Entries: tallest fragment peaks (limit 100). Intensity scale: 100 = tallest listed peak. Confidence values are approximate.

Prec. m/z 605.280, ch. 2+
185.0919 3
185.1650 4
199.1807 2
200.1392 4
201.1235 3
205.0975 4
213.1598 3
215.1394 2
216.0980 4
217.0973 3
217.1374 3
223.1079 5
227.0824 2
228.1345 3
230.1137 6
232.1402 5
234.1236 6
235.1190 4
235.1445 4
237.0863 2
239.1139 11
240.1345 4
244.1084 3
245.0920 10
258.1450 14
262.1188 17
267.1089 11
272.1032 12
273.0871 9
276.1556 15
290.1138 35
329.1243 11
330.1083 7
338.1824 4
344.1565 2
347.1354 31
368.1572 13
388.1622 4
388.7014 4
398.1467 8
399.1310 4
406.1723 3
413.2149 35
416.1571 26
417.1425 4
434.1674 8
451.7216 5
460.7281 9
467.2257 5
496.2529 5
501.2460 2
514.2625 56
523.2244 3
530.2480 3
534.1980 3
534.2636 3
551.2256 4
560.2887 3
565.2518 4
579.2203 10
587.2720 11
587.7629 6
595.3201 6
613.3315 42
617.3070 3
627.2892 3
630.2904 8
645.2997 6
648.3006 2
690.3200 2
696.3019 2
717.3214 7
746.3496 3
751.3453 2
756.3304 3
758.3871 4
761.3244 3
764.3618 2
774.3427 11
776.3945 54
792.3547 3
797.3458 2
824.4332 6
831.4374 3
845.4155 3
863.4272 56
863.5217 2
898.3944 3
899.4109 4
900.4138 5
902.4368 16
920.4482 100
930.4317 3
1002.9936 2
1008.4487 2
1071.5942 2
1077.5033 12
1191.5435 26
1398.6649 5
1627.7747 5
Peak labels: 276.1556 is y2+, 413.2149 is y3+, 514.2625 is y4+, 613.3315 is y5+, 776.3945 is y6+, 388.7014 is y6++, 863.4272 is y7+, 920.4482 is y8+, 460.7281 is y8++, 534.2636 is y9++, 290.1138 is b2+, 347.1354 is b3+, 434.1674 is b4+, 696.3019 is b6+, 797.3458 is b7+, 258.1450 is y2-H2O+, 496.2529 is y4-H2O+, 595.3201 is y5-H2O+, 758.3871 is y6-H2O+, 845.4155 is y7-H2O+, 902.4368 is y8-H2O+, 451.7216 is y8-H2O++, 272.1032 is b2-H2O+, 273.0871 is b2-NH3+, 329.1243 is b3-H2O+, 330.1083 is b3-NH3+, 416.1571 is b4-H2O+, 417.1425 is b4-NH3+, 579.2203 is b5-H2O+, 523.2244 is b9-H2O++, 262.1188 is a2+, 406.1723 is a4+, 201.1235 is int VT, 205.0975 is int FG, 239.1139 is int TH, 267.1089 is int HE, 338.1824 is int VTH, 368.1572 is int THE, 467.2257 is int VTHE, 501.2460 is int YVTH
Plausible peptides:
1. [Formyl]-NFGSYVTHEK - 85%
2. other - 15%
Formula: C54H76N14O18; Matched intensity: 71%; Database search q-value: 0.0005; Protein: Dynein light chain 1, cytoplasmic (DYN2, Q02647); Location: 64-73; Species: Saccharomyces cerevisiae; Order not fixed by the main ion series: E9-K10

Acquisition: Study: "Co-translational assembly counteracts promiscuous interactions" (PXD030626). The sample was obtained from Saccharomyces cerevisiae. Sample conditions: material: affinity pull-down eluate. Enzyme: trypsin. Data were collected on Orbitrap Fusion Lumos. The software merged each recognised isotope cluster into one peak at charge 1.